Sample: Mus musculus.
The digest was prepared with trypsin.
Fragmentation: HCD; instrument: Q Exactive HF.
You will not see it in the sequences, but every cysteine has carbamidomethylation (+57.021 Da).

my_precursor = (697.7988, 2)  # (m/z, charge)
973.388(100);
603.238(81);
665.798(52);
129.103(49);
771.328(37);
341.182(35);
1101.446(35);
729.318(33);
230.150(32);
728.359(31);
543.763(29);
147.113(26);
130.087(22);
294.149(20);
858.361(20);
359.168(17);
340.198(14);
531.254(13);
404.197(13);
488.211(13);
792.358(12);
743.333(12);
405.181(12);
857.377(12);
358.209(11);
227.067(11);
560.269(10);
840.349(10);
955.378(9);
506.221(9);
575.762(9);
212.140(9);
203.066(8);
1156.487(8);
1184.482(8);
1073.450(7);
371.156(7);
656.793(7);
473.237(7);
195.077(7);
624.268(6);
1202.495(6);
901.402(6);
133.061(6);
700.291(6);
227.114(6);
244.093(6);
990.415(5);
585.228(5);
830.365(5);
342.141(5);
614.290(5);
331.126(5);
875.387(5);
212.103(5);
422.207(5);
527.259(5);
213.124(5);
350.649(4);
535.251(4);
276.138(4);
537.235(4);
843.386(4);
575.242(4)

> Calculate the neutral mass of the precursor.
1393.583 Da. Working: subtract the proton mass 1.00728 from the m/z, then multiply by 2.

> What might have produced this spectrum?
(+42.01)-SDSRDPASDQM(+15.99)K
Match confidence: near certain

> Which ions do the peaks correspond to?
129.103 = y1-H2O; 130.087 = y1-NH3; 147.113 = y1; 203.066 = int. DS; 227.067 = b2-H2O; 230.150 = y2-CH4SO; 244.093 = int. DQ; 276.138 = y2-H2O; 294.149 = y2; 331.126 = int. SDQ; 350.649 = b6++; 358.209 = y3-CH4SO; 359.168 = int. DSR; 371.156 = int. DPAS; 404.197 = y3-H2O; 405.181 = y3-NH3; 422.207 = y3; 473.237 = y4-CH4SO; 488.211 = b4; 537.235 = y4; 543.763 = y10-CH4SO++; 560.269 = y5-CH4SO; 575.242 = a5; 575.762 = y10++; 585.228 = b5-H2O; 603.238 = b5; 624.268 = y5; 665.798 = precursor-CH4SO++; 700.291 = b6; 728.359 = y7-CH4SO; 743.333 = a7; 771.328 = b7; 792.358 = y7; 830.365 = a8; 840.349 = b8-H2O; 843.386 = y8-CH4SO; 858.361 = b8; 955.378 = b9-H2O; 973.388 = b9; 1073.450 = a10; 1101.446 = b10; 1184.482 = b11-CH4SO

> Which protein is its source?
Catalase (Cat, P24270), residues 2 to 13.

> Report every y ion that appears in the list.
y1, y2, y3, y4, y5, y7 and y10.

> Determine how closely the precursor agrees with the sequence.
Theory gives m/z 697.7963; the error is then +3.6 ppm.

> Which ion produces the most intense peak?
The peak at m/z 973.388 is b9: the first 9 residues (SDSRDPASD), charge 1+.